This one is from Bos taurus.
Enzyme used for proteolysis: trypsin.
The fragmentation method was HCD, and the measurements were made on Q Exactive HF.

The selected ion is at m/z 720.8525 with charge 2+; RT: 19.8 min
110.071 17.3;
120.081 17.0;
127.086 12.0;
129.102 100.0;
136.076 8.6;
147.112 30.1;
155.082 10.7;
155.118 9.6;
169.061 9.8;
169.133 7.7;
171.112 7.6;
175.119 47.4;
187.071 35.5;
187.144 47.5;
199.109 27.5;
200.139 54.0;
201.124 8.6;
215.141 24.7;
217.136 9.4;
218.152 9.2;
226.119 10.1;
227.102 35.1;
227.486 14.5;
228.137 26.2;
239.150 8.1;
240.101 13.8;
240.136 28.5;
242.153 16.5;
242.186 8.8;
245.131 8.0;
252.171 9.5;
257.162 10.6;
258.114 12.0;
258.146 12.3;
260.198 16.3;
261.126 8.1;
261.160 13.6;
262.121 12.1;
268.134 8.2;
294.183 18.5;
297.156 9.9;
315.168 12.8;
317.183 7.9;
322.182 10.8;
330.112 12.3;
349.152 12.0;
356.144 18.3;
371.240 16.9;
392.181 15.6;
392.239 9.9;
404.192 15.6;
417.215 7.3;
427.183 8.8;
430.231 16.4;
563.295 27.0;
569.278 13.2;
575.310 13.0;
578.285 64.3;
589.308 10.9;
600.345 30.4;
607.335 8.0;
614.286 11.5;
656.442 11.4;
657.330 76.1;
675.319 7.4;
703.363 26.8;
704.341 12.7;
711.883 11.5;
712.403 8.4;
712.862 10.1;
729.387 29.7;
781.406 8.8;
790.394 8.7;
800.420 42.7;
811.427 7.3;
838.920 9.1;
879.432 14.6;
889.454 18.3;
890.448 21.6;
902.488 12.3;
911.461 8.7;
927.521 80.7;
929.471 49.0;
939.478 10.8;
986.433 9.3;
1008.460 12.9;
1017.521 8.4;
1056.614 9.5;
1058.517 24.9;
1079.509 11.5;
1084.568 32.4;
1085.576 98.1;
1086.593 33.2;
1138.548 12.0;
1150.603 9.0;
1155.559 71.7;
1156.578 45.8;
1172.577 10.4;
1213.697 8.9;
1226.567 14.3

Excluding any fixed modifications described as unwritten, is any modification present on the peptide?
Negative.

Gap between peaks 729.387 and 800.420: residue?
Taking the difference yields 71.033, in agreement with alanine (A), residue mass 71.037.

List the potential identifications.
EGVPEEAEGTAPVR
Confidence: 99%

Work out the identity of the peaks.
175.119 is y1, 371.240 is y3, 600.345 is y6, 729.387 is y7, 800.420 is y8, 929.471 is y9, 1058.517 is y10, 1155.559 is y11, 578.285 is y11^2+, 187.071 is b2, 257.162 is y2-17, 911.461 is y9-18, 1138.548 is y11-17, 569.278 is y11-18^2+, 169.061 is b2-18, 268.134 is b3-18, 258.146 is a3, 356.144 is internal PEE, 427.183 is internal PEEA

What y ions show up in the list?
y1, y3, y6, y7, y8, y9, y10 and y11.

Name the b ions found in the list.
b2.